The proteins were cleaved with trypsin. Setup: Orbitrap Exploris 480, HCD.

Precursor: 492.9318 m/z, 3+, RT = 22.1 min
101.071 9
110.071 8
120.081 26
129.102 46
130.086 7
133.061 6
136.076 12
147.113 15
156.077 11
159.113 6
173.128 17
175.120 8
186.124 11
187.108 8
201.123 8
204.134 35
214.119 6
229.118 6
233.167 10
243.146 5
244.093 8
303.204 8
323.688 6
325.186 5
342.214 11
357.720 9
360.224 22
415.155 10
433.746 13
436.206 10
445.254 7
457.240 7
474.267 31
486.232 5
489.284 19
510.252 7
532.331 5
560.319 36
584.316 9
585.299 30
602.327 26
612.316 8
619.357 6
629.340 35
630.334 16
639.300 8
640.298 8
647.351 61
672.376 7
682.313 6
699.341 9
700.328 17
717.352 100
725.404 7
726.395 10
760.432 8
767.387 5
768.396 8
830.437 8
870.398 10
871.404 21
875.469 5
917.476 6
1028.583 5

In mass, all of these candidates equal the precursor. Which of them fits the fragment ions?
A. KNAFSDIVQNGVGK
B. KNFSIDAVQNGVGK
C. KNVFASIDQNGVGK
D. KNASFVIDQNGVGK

C. Ion types: b and y; matched: 8 for A, 8 for B, 16 for C and 12 for D.

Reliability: high, 99%
Peak assignments:
* 101.071 = Imm-Q
* 120.081 = Imm-F
* 129.102 = y1-H2O
* 130.086 = y1-NH3
* 147.113 = y1
* 173.128 = SI-CO internal
* 186.124 = y2-H2O
* 187.108 = y2-NH3
* 201.123 = SI internal
* 204.134 = y2
* 214.119 = NV internal
* 229.118 = ID internal
* 243.146 = b2
* 244.093 = DQ internal
* 303.204 = y3
* 325.186 = b3-NH3
* 342.214 = b3
* 360.224 = y4
* 415.155 = DQNG internal
* 457.240 = y5-NH3
* 474.267 = y5
* 489.284 = b4
* 560.319 = b5
* 585.299 = y6-NH3
* 602.327 = y6
* 619.357 = a6
* 629.340 = b6-H2O
* 647.351 = b6
* 699.341 = y7-H2O
* 700.328 = y7-NH3
* 717.352 = y7
* 760.432 = b7
* 830.437 = y8
* 875.469 = b8
* 917.476 = y9